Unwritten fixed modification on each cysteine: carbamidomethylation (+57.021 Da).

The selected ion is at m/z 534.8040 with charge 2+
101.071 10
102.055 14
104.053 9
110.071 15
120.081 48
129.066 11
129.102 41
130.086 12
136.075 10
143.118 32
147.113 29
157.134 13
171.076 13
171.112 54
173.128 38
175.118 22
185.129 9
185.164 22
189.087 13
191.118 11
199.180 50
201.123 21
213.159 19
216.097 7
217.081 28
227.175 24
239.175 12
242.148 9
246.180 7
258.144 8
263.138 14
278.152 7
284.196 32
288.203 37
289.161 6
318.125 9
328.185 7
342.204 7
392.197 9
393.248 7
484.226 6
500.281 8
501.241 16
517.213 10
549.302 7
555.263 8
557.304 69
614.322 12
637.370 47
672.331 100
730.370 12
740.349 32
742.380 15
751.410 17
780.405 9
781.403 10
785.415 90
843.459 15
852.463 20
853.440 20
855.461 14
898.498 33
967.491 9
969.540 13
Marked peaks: 175.118 y1 +R; 288.203 y2 +L; 500.281 y4 +PD; 557.304 y5 +G; 672.331 y6 +D; 785.415 y7 +I; 898.498 y8 +I; 969.540 y9 +A; 171.112 b2 +VA; 284.196 b3 +I; 781.403 b8; 143.118 a2; 342.204 internal-IID
Putative IDs:
#1 VAIIDGPDLR	secure, 99%
Mods: none
Monoisotopic mass: 1067.5975 Da
Precursor error: -3.8 ppm
Matched intensity: 38%
Order not shown by the fragments: P7-D8
Further peaks fit a co-eluting peptide: TDTNPFFVK (2+), giving 147.113 y1; 217.081 b2; 246.180 y2; 393.248 y3; 637.370 y5; 751.410 y6; 852.463 y7; 967.491 y8

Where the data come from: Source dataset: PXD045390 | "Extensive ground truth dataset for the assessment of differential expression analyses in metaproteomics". Enzymatic digestion was performed using trypsin. How were the spectra acquired? On Orbitrap Exploris 480, using HCD.